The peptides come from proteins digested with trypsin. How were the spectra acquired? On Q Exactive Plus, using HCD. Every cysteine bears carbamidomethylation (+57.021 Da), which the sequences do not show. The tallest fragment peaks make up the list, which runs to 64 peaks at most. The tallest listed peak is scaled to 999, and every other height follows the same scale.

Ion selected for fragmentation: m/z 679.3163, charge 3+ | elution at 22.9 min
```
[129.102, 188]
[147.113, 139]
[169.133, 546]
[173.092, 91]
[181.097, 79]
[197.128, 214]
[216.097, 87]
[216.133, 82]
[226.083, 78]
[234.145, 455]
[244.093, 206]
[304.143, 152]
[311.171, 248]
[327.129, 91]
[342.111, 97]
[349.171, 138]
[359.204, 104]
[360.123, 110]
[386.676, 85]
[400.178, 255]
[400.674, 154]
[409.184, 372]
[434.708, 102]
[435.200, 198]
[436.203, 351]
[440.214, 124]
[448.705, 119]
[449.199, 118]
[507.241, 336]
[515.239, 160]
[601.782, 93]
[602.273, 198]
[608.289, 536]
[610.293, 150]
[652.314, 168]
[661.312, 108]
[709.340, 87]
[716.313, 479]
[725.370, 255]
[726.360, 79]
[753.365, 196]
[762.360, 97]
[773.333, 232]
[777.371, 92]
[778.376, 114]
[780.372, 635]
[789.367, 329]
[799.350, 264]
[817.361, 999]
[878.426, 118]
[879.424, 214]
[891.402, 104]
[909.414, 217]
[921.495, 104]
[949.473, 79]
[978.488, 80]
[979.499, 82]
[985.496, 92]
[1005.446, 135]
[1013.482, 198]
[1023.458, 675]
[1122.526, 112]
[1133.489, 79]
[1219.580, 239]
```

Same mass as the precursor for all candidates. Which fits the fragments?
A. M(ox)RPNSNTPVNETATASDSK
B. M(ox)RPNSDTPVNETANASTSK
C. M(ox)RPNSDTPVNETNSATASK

Option A, M(ox)RPNSNTPVNETATASDSK.

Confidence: almost certain
Assigned peaks: 129.102 is y1-H2O, 147.113 is y1, 169.133 is int. PV-CO, 173.092 is int. TA, 197.128 is int. PV, 216.097 is int. NT, 216.133 is y2-H2O, 226.083 is int. NE-H2O, 234.145 is y2, 244.093 is int. NE, 304.143 is b2, 311.171 is int. PVN, 349.171 is y3, 400.178 is b7-H2O++, 400.674 is b7-NH3++, 409.184 is b7++, 436.203 is y4, 440.214 is int. PVNE, 448.705 is b8-H2O++, 449.199 is b8-NH3++, 507.241 is y5, 515.239 is b4, 601.782 is y12-NH3++, 602.273 is b5, 608.289 is y6, 610.293 is y12++, 652.314 is b6-CH4SO, 661.312 is y7-H2O, 716.313 is b6, 753.365 is b7-CH4SO, 762.360 is y8-H2O, 780.372 is y8, 789.367 is a7, 799.350 is b7-H2O, 817.361 is b7, 891.402 is y9-H2O, 909.414 is y9, 1005.446 is y10-H2O, 1013.482 is b9, 1023.458 is y10, 1122.526 is y11, 1219.580 is y12